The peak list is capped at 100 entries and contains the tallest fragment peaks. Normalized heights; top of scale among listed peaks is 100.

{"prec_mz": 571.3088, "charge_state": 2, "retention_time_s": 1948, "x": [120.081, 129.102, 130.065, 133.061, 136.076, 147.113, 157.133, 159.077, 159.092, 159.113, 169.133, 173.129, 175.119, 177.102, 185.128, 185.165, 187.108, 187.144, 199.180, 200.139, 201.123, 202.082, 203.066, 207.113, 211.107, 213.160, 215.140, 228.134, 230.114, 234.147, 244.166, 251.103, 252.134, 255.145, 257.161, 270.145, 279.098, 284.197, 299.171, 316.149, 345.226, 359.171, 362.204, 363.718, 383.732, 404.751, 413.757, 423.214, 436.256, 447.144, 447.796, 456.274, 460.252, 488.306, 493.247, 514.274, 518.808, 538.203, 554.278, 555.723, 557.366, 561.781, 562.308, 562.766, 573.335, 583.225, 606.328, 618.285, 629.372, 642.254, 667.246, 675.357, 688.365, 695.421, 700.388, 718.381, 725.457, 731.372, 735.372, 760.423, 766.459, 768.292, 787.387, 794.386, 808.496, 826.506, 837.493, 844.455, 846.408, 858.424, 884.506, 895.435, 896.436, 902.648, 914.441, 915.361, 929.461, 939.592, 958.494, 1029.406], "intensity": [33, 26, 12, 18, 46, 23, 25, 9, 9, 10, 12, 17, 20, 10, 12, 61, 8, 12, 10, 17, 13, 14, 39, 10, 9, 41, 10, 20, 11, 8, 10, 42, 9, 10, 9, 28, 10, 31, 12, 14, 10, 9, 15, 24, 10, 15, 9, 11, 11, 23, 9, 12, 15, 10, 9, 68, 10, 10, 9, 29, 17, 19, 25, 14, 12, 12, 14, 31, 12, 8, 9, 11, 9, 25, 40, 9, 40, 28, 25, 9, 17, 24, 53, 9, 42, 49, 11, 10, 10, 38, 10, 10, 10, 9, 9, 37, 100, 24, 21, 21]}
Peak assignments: [(159.092, "Imm-W"), (175.119, "y(1)+"), (185.165, "a(2)+"), (213.160, "b(2)+"), (230.114, "int(AAS)"), (284.197, "b(3)+"), (514.274, "y(4)+"), (562.308, "parent-H2O++"), (787.387, "y(6)+"), (858.424, "y(7)+"), (929.461, "y(8)+")]
Proposed peptide: VLAASWPQNR (0.98)
Elemental formula: C51H80N16O14
Precursor error: -0.8 ppm
Matched intensity: 24%
Bond coverage: 5 of 9
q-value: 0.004
Protein: DNA repair protein complementing XP-C cells homolog (Xpc, P51612)
Location: 891-900
Neutral mass: 1140.603 Da
Order taken from the database: V1-L2, S5-W6, P7-N9

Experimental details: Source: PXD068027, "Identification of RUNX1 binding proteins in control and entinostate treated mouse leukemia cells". Species sampled: Mus musculus. The peptides result from digestion with trypsin. Instrument used: Orbitrap Fusion Lumos. Fragmentation used: HCD.